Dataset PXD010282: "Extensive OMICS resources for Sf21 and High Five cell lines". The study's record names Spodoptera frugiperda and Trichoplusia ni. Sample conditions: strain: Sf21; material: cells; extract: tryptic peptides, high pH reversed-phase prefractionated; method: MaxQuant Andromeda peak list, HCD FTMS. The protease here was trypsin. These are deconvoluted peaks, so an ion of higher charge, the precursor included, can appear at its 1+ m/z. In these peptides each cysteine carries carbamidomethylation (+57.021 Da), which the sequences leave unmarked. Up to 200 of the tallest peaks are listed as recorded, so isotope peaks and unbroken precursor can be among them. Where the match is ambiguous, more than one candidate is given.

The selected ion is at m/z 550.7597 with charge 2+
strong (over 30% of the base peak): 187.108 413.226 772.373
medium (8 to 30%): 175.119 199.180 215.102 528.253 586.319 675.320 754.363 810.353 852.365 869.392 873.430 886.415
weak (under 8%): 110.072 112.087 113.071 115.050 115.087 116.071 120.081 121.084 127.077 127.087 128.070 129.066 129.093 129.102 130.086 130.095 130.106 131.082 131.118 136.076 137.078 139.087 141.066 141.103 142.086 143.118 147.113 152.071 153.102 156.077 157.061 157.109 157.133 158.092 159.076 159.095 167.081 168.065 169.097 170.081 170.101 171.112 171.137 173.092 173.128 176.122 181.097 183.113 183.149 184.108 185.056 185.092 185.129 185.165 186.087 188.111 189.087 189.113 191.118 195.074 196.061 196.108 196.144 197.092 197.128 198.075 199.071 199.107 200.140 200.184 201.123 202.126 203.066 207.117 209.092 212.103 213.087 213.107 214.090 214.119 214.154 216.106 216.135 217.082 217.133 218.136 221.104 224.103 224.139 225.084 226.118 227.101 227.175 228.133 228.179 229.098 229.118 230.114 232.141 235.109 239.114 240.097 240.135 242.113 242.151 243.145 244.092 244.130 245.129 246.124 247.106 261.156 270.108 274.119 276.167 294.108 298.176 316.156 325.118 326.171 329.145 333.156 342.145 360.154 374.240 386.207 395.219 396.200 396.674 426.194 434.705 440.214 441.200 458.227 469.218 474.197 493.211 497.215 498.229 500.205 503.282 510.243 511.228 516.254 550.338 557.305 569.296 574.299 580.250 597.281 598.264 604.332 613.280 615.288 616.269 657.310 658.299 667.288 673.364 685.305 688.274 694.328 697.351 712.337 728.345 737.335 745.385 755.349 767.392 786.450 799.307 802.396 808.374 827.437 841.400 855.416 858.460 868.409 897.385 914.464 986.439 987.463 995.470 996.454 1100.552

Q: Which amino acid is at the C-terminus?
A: Arginine (R)

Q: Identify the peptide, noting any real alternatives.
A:
1. DVNPFDHTR - 99%

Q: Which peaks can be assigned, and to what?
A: {"110.072": "imm(H)", "112.087": "imm(R-NH3)", "120.081": "imm(F)", "121.084": "imm(F) M+1", "157.109": "y(1)-H2O", "158.092": "y(1)-NH3", "159.095": "y(1)-NH3 M+1", "175.119": "y(1)", "176.122": "y(1) M+1", "184.108": "internal-NP-CO", "187.108": "a(2)", "188.111": "a(2) M+1", "189.113": "a(2) M+2", "197.092": "b(2)-H2O", "212.103": "internal-NP", "213.107": "internal-NP M+1", "214.119": "internal-VN", "215.102": "b(2)", "216.106": "b(2) M+1", "217.133": "internal-PF-CO", "218.136": "internal-PF-CO M+1", "221.104": "internal-HT-H2O", "239.114": "internal-HT", "245.129": "internal-PF", "276.167": "y(2)", "329.145": "b(3)", "360.154": "internal-PFD", "395.219": "y(3)-H2O", "396.200": "y(3)-NH3", "413.226": "y(3)", "426.194": "b(4)", "434.705": "y(7)-H2O²⁺", "474.197": "internal-NPFD", "497.215": "internal-PFDH", "510.243": "y(4)-H2O", "511.228": "y(4)-NH3", "528.253": "y(4)", "598.264": "internal-PFDHT", "657.310": "y(5)-H2O", "658.299": "y(5)-NH3", "675.320": "y(5)", "754.363": "y(6)-H2O", "755.349": "y(6)-NH3", "772.373": "y(6)", "868.409": "y(7)-H2O", "869.392": "y(7)-NH3", "886.415": "y(7)"}

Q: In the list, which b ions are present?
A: b2, b3 and b4.

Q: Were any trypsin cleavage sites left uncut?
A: Count: 0.

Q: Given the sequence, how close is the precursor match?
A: Expected m/z 550.7596; deviation +0.2 ppm.

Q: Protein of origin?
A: protein-tyrosine-phosphatase (LOC118263451, A0A9R0EFY4, Spodoptera frugiperda), residues 58 to 66 (other genes whose proteins hold it: 1).